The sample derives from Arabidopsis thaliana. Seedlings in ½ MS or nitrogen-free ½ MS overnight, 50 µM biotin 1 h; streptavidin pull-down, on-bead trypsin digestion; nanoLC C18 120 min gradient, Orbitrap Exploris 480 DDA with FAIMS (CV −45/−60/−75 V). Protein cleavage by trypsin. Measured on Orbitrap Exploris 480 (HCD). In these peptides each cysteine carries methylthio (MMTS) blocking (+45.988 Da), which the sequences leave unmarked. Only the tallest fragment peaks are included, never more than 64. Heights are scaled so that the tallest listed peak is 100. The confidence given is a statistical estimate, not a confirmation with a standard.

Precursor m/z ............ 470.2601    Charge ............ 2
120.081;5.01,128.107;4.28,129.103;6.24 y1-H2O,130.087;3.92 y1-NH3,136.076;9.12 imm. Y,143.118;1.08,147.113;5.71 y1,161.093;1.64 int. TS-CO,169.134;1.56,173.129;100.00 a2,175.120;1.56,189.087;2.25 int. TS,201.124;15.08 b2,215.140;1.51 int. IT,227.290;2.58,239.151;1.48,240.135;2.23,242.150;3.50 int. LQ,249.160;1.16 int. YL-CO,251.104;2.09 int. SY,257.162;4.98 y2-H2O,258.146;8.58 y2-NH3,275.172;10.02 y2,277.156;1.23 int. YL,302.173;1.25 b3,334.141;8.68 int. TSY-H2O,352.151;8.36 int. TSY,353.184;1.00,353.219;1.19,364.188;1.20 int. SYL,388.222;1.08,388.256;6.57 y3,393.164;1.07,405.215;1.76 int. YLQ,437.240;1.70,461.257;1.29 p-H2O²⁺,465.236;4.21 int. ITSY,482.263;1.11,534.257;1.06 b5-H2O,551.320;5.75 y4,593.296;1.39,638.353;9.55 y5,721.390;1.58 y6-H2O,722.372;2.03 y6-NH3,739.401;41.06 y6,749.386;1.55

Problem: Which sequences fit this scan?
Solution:
  SITSYLQK, 0.99